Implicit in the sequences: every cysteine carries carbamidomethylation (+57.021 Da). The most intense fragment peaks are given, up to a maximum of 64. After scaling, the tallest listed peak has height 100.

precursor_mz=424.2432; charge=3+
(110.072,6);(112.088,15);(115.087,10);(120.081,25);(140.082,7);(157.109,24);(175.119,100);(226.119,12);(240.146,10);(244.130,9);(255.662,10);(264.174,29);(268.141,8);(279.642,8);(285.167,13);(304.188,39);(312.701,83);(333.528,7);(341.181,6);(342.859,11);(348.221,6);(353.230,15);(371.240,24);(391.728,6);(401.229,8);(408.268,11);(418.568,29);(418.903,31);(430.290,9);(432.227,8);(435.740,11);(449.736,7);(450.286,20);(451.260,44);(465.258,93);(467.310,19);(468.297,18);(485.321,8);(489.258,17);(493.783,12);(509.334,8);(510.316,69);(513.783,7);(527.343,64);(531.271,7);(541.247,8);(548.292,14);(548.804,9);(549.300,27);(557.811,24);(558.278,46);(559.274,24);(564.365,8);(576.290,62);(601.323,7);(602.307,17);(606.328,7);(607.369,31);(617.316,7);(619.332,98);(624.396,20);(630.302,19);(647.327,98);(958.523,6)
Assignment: RQFGSAPPVRR
Est. probability: 99%
Alternatives: none
Mods: none | Precursor error: +1.8 ppm | Bonds covered: 8 of 10 | Source protein: Serine/threonine-protein kinase 40 (STK40, Q8N2I9) | Taxon: Homo sapiens | Precursor neutral mass: 1269.708 Da | Residues whose order the peaks leave open: F3-G4, V9-R10
Annotation: 112.088 Imm-R-17; 120.081 Imm-F; 157.109 y1-18; 175.119 y1; 255.662 y4-17^2+; 264.174 y4^2+; 268.141 b2-17; 279.642 b5-18^2+; 285.167 b2; 304.188 y5-17^2+; 312.701 y5^2+; 348.221 y6^2+; 353.230 internal-PVR; 418.568 precursor-17^3+; 418.903 precursor-17^3+ isotope; 430.290 y3; 450.286 internal-PPVR; 489.258 b4; 493.783 y9^2+; 509.334 y4-18; 510.316 y4-17; 527.343 y4; 548.292 a5; 548.804 b10^2+; 549.300 y10-17^2+; 557.811 y10^2+; 558.278 b5-18; 576.290 b5; 607.369 y5-17; 619.332 a6; 624.396 y5; 630.302 b6-17; 647.327 b6

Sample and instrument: Taxon: Homo sapiens. Digestion of the proteins employed trypsin. Fragmentation method: HCD.